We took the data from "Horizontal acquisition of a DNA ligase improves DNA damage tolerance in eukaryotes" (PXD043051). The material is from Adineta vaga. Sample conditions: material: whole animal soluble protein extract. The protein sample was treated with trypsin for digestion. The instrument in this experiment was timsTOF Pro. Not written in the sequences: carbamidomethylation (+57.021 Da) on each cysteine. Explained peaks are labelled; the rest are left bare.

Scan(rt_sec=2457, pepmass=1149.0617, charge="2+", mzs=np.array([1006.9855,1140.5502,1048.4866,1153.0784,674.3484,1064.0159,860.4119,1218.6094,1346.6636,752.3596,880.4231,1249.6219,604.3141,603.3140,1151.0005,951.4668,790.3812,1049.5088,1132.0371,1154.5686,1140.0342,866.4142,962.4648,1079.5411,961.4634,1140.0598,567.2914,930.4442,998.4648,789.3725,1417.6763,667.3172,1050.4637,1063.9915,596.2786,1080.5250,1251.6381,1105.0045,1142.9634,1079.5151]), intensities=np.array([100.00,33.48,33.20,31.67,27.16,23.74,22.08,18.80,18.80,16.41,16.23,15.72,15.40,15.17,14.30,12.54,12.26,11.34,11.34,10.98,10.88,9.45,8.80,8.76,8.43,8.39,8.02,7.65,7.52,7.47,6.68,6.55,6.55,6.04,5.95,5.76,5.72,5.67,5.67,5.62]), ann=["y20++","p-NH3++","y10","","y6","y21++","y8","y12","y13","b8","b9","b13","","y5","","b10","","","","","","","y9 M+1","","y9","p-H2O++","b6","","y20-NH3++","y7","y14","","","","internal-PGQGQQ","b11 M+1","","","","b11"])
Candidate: VANPGQGQQAQAVSTADADLEAR
Probability correct: 99%
Mods: none
Formula: C93H153N31O37
Precursor mass error: +2.0 ppm
Intensity explained: 70%
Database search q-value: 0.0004